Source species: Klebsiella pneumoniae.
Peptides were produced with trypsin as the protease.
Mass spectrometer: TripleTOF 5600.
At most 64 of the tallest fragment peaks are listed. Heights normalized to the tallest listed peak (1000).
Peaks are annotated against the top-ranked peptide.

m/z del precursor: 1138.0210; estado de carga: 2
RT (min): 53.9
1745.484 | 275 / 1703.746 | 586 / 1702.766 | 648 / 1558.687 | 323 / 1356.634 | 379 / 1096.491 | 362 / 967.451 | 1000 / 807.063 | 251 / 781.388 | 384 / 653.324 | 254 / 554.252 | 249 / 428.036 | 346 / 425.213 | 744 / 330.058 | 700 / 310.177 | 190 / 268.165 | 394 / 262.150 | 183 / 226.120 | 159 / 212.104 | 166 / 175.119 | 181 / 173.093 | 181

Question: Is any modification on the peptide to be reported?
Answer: None.

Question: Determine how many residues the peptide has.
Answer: Its length is 21 residues.

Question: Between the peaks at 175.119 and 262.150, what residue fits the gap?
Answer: Gap 87.031: serine (S), residue mass 87.032.

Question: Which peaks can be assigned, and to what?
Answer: 173.093 is b2, 175.119 is y1, 262.150 is y2, 268.165 is b3-H2O, 425.213 is y3, 554.252 is y4, 653.324 is y5, 781.388 is y6, 967.451 is y8, 1096.491 is y9, 1356.634 is y11, 1558.687 is y13, 1702.766 is y15, 1703.746 is b17-H2O

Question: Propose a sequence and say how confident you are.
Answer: ATIESAGSSDFLEGEQVEYSR (high)

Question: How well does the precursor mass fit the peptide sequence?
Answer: The theoretical m/z is 1138.0217, which gives an error of -0.6 ppm.

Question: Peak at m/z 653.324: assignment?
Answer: Ion y5 is the peak at m/z 653.324: the last 5 residues (VEYSR), charge 1+.

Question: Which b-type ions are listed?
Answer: b2.